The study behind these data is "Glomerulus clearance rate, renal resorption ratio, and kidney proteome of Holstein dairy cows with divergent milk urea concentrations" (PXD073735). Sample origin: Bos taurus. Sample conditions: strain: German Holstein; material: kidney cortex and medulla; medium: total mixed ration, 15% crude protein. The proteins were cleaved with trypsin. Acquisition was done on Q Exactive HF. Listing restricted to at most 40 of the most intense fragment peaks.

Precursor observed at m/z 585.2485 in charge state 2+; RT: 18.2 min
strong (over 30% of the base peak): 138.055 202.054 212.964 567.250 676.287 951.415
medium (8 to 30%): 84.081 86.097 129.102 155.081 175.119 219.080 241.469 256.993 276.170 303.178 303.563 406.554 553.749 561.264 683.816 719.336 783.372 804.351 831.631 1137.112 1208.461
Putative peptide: AM(+15.99)FQDEEQR - 0.99
PTMs: oxidation on M2
Calculated mass: 1168.4819 Da
Error: +0.5 ppm
Backbone bonds with an ion: 6 of 8
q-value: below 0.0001
Protein match: AP-3 complex subunit delta-1 (AP3D1, Q865S1)
Taxon: Bos taurus
Measured neutral mass: 1168.482 Da
Order not shown by the fragments: A1-M2
Fragment matches: y1 +R (175.119) | y2 +Q (303.178) | y4 +EE (561.264) | y5 +D (676.287) | y6 +Q (804.351) | y7 +F (951.415) | b2 +AM(+15.99) (219.080) | b2-CH4SO (155.081)